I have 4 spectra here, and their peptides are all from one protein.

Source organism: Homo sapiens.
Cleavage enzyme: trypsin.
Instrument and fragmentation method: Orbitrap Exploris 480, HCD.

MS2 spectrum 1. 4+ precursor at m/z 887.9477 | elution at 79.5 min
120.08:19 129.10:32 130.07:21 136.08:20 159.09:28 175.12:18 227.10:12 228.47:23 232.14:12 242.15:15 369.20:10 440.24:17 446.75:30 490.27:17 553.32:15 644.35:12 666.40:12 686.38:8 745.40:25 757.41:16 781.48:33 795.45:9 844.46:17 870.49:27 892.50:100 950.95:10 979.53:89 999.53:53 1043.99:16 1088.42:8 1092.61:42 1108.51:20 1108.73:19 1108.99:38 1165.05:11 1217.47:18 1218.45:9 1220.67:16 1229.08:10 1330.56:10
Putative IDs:
  KLESLDALEPEEKAEDCWELQISPELLAHGR [99%]
Interpreted peaks: 159.09 [imm W]; 175.12 [y(1)]; 227.10 [int EP]; 232.14 [y(2)]; 242.15 [int LQ]; 369.20 [y(3)]; 440.24 [y(4)]; 446.75 [y(8)^2]; 490.27 [y(9)^2]; 553.32 [y(5)]; 666.40 [y(6)]; 686.38 [b(6)]; 757.41 [b(7)]; 795.45 [y(7)]; 870.49 [b(8)]; 892.50 [y(8)]; 950.95 [b(17)^2]; 979.53 [y(9)]; 999.53 [b(9)]; 1043.99 [b(18)^2]; 1092.61 [y(10)]; 1108.51 [b(19)^2]; 1165.05 [b(20)^2]; 1220.67 [y(11)]; 1229.08 [b(21)^2]

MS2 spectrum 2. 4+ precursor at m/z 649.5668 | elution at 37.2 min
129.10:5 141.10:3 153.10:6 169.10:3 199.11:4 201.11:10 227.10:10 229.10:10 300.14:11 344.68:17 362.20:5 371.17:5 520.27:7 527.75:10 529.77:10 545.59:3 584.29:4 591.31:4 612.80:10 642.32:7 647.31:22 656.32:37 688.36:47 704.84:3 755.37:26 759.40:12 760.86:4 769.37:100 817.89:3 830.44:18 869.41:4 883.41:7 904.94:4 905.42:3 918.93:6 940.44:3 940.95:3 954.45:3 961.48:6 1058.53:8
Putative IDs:
  RARGPEEEEIGSPEPMAAPASASQK [99%]
Interpreted peaks: 129.10 [y(1)-18]; 141.10 [int AP-28]; 169.10 [int AP]; 199.11 [int PE-28]; 201.11 [int PM-28]; 227.10 [int PE]; 229.10 [int PM]; 300.14 [int PMA]; 344.68 [y(7)^2]; 362.20 [y(3)]; 371.17 [int PMAA]; 520.27 [y(5)]; 527.75 [b(9)^2]; 529.77 [y(11)^2]; 545.59 [b(15)^3]; 584.29 [b(10)^2]; 591.31 [y(6)]; 612.80 [b(11)^2]; 647.31 [b(12)-18^2]; 656.32 [b(12)^2]; 688.36 [y(7)]; 704.84 [b(13)^2]; 759.40 [y(8)]; 760.86 [b(14)-17^2]; 769.37 [b(14)^2]; 817.89 [b(15)^2]; 830.44 [y(9)]; 883.41 [b(16)^2]; 918.93 [b(17)^2]; 954.45 [b(18)^2]; 961.48 [y(10)]; 1058.53 [y(11)]

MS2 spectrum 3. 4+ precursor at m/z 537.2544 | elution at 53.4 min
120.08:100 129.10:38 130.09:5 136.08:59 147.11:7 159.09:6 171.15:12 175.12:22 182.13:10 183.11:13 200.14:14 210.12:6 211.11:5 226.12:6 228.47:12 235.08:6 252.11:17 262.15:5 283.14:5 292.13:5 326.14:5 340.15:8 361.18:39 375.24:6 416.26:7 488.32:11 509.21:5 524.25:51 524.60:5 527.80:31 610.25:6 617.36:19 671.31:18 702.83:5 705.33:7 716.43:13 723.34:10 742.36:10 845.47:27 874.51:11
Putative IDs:
  NHQETLKYQFDAFYGER [99%]
Interpreted peaks: 120.08 [imm F]; 136.08 [imm Y]; 175.12 [y(1)]; 235.08 [b(2)-17]; 252.11 [b(2)]; 292.13 [int YQ]; 361.18 [y(3)]; 509.21 [b(4)]; 524.25 [y(4)]; 610.25 [b(5)]; 671.31 [y(5)]; 702.83 [b(11)^2]; 705.33 [b(6)-18]; 723.34 [b(6)]; 742.36 [y(6)]
Likely also present: QVEVELLSR [z=2] - 262.15 [y(2)]; 375.24 [y(3)]; 488.32 [y(4)]; 617.36 [y(5)]; 716.43 [y(6)]; 845.47 [y(7)]

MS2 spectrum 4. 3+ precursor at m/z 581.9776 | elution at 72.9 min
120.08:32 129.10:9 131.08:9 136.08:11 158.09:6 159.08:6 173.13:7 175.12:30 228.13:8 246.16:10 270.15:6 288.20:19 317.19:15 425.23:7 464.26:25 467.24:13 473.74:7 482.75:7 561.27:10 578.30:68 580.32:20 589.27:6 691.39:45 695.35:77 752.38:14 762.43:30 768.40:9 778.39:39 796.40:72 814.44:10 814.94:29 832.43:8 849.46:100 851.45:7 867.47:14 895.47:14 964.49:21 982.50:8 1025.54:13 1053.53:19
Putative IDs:
  RFYLDTVSALNFAAR [99%]
Interpreted peaks: 120.08 [imm F]; 131.08 [int SA-28]; 136.08 [imm Y]; 158.09 [y(1)-17]; 159.08 [int SA]; 175.12 [y(1)]; 228.13 [int LN]; 246.16 [y(2)]; 317.19 [y(3)]; 425.23 [y(8)^2]; 464.26 [y(4)]; 467.24 [b(3)]; 482.75 [b(8)-18^2]; 561.27 [y(5)-17]; 578.30 [y(5)]; 580.32 [b(4)]; 691.39 [y(6)]; 695.35 [b(5)]; 762.43 [y(7)]; 768.40 [a(6)]; 778.39 [b(6)-18]; 796.40 [b(6)]; 832.43 [y(8)-17]; 849.46 [y(8)]; 867.47 [a(7)]; 895.47 [b(7)]; 964.49 [b(8)-18]; 982.50 [b(8)]; 1025.54 [a(9)]; 1053.53 [b(9)]

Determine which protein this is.
Kinesin-like protein KIF22 (KIF22, Q14807).

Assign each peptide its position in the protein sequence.
NHQETLKYQFDAFYGER (81-97), RFYLDTVSALNFAAR (350-364), RARGPEEEEIGSPEPMAAPASASQK (401-425), KLESLDALEPEEKAEDCWELQISPELLAHGR (559-589).

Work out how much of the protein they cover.
Covered residues: 88/665 (13%).